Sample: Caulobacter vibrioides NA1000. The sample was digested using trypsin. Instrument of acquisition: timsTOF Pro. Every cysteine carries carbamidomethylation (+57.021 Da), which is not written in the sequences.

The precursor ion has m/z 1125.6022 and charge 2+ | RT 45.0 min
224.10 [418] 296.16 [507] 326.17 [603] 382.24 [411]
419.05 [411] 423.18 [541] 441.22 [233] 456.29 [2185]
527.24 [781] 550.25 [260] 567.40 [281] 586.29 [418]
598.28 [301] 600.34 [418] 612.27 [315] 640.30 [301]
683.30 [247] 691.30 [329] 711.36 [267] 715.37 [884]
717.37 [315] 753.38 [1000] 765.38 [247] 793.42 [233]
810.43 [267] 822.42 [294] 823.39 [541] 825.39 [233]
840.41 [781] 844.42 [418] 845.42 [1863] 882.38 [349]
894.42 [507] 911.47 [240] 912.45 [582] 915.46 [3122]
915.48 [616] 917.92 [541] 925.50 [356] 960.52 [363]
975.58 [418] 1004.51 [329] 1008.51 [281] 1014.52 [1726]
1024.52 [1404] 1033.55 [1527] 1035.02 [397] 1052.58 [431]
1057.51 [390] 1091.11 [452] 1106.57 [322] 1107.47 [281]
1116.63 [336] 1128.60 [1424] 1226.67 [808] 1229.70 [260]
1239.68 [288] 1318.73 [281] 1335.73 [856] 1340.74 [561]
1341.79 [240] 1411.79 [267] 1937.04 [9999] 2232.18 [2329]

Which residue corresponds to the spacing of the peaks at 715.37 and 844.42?
The distance between the peaks is 129.05, which fits the residue mass of glutamate (E), 129.04.

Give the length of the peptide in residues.
22 residues in total.

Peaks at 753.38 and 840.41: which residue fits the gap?
It works out to 87.03, which fits serine (S) (residue mass 87.03).

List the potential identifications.
* ALEPLDNSAIVLVAEDGSPIAR: 0.99

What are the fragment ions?
456.29	y4+
600.34	y6+
715.37	y7+
844.42	y8+
915.46	y9+
1014.52	y10+
1226.67	y12+
1937.04	y19+
1033.55	y20++
753.38	b7+
840.41	b8+
1024.52	b10+
1335.73	b13+
960.52	y19-NH3++
296.16	b3-H2O+
823.39	b8-NH3+
894.42	b9-NH3+
1106.57	b11-NH3+
1318.73	b13-NH3+
326.17	internal-PLD
598.28	internal-PLDNSA

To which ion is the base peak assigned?
m/z 1937.04 represents y19+, namely the last 19 residues (PLDNSAIVLVAEDGSPIAR), charge 1+.

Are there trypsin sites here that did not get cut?
Count: 0.

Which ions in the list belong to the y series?
y4, y6, y7, y8, y9, y10, y12, y19 and y20.